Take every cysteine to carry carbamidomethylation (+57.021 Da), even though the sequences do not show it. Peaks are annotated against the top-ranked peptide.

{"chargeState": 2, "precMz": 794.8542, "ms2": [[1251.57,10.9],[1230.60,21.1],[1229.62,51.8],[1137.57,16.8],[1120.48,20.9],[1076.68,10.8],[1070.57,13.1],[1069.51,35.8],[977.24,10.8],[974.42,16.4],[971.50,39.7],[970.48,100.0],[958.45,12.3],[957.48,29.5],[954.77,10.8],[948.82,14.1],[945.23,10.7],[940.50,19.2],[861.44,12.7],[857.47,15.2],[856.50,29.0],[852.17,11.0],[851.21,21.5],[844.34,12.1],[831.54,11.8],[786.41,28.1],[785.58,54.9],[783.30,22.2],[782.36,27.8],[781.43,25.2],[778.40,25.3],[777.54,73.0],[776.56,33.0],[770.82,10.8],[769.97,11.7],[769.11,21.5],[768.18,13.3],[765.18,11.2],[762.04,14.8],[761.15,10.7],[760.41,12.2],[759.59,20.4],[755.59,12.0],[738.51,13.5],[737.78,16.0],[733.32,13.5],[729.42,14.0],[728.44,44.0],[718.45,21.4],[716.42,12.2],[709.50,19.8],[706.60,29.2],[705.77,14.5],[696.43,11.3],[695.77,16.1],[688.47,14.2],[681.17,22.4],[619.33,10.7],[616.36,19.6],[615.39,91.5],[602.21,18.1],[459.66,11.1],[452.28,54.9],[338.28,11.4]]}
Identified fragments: 338.28 y2; 452.28 y3; 615.39 y4; 728.44 y5; 856.50 y6; 970.48 y7; 1069.51 y8; 1229.62 y9; 709.50 y11(2+); 619.33 b6; 733.32 b7; 861.44 b8; 974.42 b9; 1137.57 b10; 1251.57 b11; 602.21 b6-17; 844.34 b8-17; 957.48 b9-17; 1120.48 b10-17; 785.58 p-18(2+); 616.36 y4+i; 729.42 y5+i; 857.47 y6+i; 958.45 b9-17+i; 971.50 y7+i; 1070.57 y8+i; 1230.60 y9+i
Matches:
- NGGMCVNQLYNYR - 99%
Modified residues: only the fixed ones | Chemical formula: C66H101N21O21S2 | Calculated monoisotopic mass: 1587.6922 Da | Matched intensity: 54% | Cleavages seen: 9 of 12 | Order not fixed by the main ion series: N1-G2, G3-M4, Y12-R13

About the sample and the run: Sample species: Magallana gigas. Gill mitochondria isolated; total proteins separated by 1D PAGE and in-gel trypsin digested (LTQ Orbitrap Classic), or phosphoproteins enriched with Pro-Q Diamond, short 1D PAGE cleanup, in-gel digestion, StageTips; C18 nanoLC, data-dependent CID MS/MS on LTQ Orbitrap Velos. Sample conditions: material: gill mitochondria; extract: phosphoprotein-enriched mitochondrial proteins. Digested with trypsin. Expect fragment mass errors of up to 0.5 m/z.